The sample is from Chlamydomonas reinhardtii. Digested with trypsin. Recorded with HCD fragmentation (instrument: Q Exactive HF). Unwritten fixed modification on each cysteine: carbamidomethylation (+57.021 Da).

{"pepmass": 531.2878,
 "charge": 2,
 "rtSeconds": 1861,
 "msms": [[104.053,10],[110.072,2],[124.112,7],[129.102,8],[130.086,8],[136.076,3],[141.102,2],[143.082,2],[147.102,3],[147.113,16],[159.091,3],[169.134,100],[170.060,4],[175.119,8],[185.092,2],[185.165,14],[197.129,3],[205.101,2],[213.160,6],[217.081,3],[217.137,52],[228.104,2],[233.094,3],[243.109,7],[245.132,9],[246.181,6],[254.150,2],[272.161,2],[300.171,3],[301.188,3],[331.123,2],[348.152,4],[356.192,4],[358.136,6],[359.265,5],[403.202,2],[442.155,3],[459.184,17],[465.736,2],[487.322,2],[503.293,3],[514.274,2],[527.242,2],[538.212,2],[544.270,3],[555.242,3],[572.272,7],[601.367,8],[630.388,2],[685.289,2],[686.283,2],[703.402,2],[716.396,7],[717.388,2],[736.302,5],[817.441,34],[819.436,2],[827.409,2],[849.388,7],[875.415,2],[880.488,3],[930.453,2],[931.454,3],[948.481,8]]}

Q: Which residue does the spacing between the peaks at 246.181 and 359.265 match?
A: A gap of 113.084 fits leucine or isoleucine (L/I), residue mass 113.084.

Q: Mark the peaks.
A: y1 (147.113), y2 (246.181), y3 (359.265), y4 (487.322), y5 (601.367), y5^2+ (301.188), y6 (716.396), y7 (817.441), y8 (948.481), b2 (245.132), y1-H2O (129.102), y1-NH3 (130.086), y8-NH3 (931.454), y8-H2O^2+ (465.736), b6-NH3 (686.283), a2 (217.137), int TDN (331.123), int NQI (356.192), int DNQ (358.136), int TDNQ (459.184), imm(M) (104.053)

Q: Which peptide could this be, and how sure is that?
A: LMTDNQIVK (0.99)